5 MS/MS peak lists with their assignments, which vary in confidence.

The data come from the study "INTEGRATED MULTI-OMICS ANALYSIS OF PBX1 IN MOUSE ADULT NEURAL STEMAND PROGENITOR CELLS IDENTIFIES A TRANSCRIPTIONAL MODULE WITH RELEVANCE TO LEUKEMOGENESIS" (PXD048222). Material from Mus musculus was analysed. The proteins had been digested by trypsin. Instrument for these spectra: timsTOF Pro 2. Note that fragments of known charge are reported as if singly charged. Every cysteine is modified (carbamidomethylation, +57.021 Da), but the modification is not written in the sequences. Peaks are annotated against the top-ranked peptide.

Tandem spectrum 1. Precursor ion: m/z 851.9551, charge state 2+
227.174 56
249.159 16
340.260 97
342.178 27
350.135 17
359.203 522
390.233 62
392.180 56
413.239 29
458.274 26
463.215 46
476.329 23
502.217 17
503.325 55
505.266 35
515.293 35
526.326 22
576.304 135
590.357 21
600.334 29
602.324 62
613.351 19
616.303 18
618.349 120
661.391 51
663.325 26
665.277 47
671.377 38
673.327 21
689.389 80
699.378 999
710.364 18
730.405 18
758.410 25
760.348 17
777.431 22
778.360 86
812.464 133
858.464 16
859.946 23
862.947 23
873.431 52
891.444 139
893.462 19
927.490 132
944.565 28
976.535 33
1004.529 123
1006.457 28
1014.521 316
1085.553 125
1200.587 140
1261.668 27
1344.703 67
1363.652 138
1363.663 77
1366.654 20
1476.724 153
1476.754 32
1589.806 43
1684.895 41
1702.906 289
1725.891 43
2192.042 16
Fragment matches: 227.174 (b2); 340.260 (b3); 342.178 (y3-NH3); 359.203 (y3); 458.274 (y4); 503.325 (b4); 515.293 (y5); 590.357 (b5); 602.324 (y6); 673.327 (y13-H2O²⁺); 1200.587 (y12); 1344.703 (b13); 1363.663 (y13); 1476.754 (y14); 1589.806 (y15); 1702.906 (precursor)
Candidate: LLIYST[Dehydrated]SNLNSGVPSR (prob. 55%); or LLIYSTS[Dehydrated]NLNSGVPSR (prob. 25%)
Positional isomers that this scan does not fully resolve.

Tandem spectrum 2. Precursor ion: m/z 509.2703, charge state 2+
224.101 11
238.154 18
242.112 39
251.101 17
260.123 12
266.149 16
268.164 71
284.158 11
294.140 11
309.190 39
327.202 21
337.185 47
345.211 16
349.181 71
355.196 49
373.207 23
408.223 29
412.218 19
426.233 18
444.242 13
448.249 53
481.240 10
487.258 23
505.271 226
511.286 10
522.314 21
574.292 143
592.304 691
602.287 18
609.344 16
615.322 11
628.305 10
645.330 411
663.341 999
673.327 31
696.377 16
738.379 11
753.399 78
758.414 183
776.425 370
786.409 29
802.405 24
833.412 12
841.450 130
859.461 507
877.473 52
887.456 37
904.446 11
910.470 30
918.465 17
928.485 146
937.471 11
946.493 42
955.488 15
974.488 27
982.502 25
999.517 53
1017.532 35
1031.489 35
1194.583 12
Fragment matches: 224.101 (b3-H2O); 242.112 (b3); 266.149 (int ST[Dehydrated]L-H2O); 268.164 (int T[Dehydrated]LA); 284.158 (int ST[Dehydrated]L); 327.202 (a4); 337.185 (b4-H2O); 349.181 (y3); 355.196 (b4); 408.223 (b5-H2O); 426.233 (b5); 448.249 (y4); 487.258 (y5-H2O); 505.271 (y5); 574.292 (y6-H2O); 592.304 (y6); 645.330 (y7-H2O); 663.341 (y7); 738.379 (b9-H2O); 758.414 (y8-H2O); 776.425 (y8); 841.450 (y9-H2O); 859.461 (y9); 928.485 (y10-H2O); 946.493 (y10); 1017.532 (precursor)
Candidate: AST[Dehydrated]LASGVSSR (prob. 75%); or AS[Dehydrated]TLASGVSSR (prob. 10%)
Positional isomers that this scan does not fully resolve.

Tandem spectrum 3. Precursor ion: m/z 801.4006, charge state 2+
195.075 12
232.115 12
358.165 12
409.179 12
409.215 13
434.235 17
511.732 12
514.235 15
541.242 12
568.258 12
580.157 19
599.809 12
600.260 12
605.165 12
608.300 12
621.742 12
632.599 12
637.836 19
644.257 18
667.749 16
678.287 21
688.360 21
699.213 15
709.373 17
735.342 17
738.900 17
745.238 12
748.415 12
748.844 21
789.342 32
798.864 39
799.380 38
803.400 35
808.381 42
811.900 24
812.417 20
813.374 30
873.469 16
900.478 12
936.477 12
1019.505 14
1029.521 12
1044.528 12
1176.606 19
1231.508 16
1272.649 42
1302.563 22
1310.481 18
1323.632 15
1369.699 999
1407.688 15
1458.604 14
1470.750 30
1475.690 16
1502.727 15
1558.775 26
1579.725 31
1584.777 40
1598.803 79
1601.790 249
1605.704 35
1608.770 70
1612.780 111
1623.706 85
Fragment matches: none
Candidate: unassigned

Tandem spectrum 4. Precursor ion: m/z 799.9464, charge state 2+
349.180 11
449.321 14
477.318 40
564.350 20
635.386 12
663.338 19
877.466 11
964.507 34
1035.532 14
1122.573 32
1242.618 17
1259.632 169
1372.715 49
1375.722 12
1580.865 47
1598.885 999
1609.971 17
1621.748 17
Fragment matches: 349.180 (y3); 449.321 (a4); 477.318 (b4); 564.350 (b5); 635.386 (b6); 663.338 (y7); 877.466 (y9); 964.507 (y10); 1035.532 (y11); 1122.573 (y12); 1259.632 (y13); 1372.715 (y14); 1598.885 (precursor)
Candidate: LLIHSASTLASGVSSR (prob. 75%)

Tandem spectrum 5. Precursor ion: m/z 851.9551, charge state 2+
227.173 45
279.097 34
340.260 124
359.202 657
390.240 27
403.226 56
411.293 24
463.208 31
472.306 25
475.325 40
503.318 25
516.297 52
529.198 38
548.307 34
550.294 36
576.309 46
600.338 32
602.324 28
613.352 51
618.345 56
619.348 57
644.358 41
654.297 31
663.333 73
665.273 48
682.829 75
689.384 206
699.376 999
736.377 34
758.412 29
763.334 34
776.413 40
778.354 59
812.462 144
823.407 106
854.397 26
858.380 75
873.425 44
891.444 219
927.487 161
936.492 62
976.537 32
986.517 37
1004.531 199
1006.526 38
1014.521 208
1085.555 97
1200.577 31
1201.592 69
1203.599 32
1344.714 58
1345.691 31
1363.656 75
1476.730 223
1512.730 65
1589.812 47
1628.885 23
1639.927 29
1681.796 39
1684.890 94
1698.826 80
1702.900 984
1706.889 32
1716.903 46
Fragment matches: 227.173 (b2); 340.260 (b3); 359.202 (y3); 475.325 (a4); 503.318 (b4); 602.324 (y6); 1200.577 (y12); 1344.714 (b13); 1363.656 (y13); 1476.730 (y14); 1589.812 (y15); 1702.900 (precursor)
Candidate: LLIYST[Dehydrated]SNLNSGVPSR (prob. 15%); or LLIYS[Dehydrated]TSNLNSGVPSR (prob. 5%); or LLIYSTS[Dehydrated]NLNSGVPSR (prob. 5%)
Positional isomers that this scan does not fully resolve.